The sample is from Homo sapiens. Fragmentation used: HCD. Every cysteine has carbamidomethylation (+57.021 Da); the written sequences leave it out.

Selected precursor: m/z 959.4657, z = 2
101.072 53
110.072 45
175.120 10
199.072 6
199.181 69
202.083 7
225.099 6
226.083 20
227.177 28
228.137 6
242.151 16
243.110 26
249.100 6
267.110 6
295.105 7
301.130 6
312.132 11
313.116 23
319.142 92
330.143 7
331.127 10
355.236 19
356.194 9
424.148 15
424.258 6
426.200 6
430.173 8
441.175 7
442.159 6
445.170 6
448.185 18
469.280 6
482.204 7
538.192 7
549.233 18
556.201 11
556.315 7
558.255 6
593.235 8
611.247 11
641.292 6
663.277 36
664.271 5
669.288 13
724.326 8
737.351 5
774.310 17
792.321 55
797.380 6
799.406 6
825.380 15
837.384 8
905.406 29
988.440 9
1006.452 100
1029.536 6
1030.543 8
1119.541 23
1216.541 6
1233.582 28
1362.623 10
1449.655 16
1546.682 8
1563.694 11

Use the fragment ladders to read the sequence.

The precursor ion at m/z 959.4657 carries charge 2+, so its neutral mass is 1916.917 Da.

y series from the C-terminal end, starting value H2O + H+ (19.018):
y2 319.142: +300.124 = a mass that would fit H + Y, or N + W
y3 448.185: +129.043 = E
y4 549.233: +101.048 = T
y5 663.277: +114.044 = N
y6 792.321: +129.044 = E
y7 905.406: +113.085 = L/I
y8 1006.452: +101.046 = T
y9 1119.541: +113.089 = L/I
y10 1233.582: +114.041 = N
y11 1362.623: +129.041 = E
y12 1449.655: +87.032 = S
y13 1563.694: +114.039 = N
Subtracting the last y ion from MH+: 354.23 = a stretch of undetermined residues

Starting from a proton (1.007), the b series reads from the N-terminus:
b2 227.177: +226.170 = perhaps L/I + L/I
b3 355.236: +128.059 = Q
b4 469.280: +114.044 = N
b5 556.315: +87.035 = S
b7 799.406: +243.091 = a mass that would fit D + Q, or E + N, or G + W

Sequence with mass gaps: [gap 226.170]QNSENLTLENTE[gap 300.124]. L is written for L/I.

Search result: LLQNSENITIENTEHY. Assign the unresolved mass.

226.170 = LL (calculated 226.168)
300.124 = HY (calculated 300.122)
The whole peptide comes to 1916.912 Da, against 1916.917 measured.

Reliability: 99%
Matched peaks:
imm. Q 101.072
imm. H 110.072
a2 199.181
int. NS 202.083
b2 227.177
int. NI 228.137
int. LQ 242.151
int. QN 243.110
int. EH-H2O 249.100
int. EH 267.110
y2-H2O 301.130
int. QNS-H2O 312.132
int. NSE-H2O 313.116
y2 319.142
int. QNS 330.143
int. NSE 331.127
b3 355.236
int. LQN 356.194
y3-H2O 430.173
int. NSEN 445.170
y3 448.185
b4 469.280
int. NTEH 482.204
y4 549.233
b5 556.315
y5 663.277
y6-H2O 774.310
y6 792.321
b7 799.406
y14-H2O 2+ 837.384
y7 905.406
y8-H2O 988.440
y8 1006.452
y9 1119.541
y10 1233.582
y11 1362.623
y12 1449.655
y13-NH3 1546.682
y13 1563.694